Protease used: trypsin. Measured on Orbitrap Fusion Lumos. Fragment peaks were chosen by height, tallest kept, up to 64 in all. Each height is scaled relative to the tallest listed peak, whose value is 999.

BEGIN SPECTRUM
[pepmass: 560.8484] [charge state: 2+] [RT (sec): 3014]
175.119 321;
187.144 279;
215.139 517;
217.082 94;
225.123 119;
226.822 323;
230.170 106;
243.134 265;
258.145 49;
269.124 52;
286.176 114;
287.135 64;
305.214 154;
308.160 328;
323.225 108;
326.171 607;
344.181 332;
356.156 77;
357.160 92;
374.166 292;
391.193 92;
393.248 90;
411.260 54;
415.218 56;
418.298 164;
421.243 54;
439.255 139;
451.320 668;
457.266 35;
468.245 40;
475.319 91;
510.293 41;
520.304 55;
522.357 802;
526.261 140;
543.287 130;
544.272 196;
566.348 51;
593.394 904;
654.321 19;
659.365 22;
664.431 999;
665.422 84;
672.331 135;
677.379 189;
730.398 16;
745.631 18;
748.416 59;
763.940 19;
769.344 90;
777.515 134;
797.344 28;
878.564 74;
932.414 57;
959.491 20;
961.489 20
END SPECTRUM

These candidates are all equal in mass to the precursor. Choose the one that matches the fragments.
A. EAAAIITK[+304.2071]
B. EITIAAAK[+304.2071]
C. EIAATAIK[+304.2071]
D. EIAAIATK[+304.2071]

Option B.

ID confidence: 0.99
Fragment assignments: 215.14 (a2), 225.12 (b2-H2O), 243.13 (b2), 286.18 (int. TIA), 305.21 (whole tag), 326.17 (b3-H2O), 344.18 (b3), 439.26 (b4-H2O), 451.32 (y1), 457.27 (b4), 510.29 (b5-H2O), 522.36 (y2), 593.39 (y3), 664.43 (y4), 777.52 (y5), 878.56 (y6)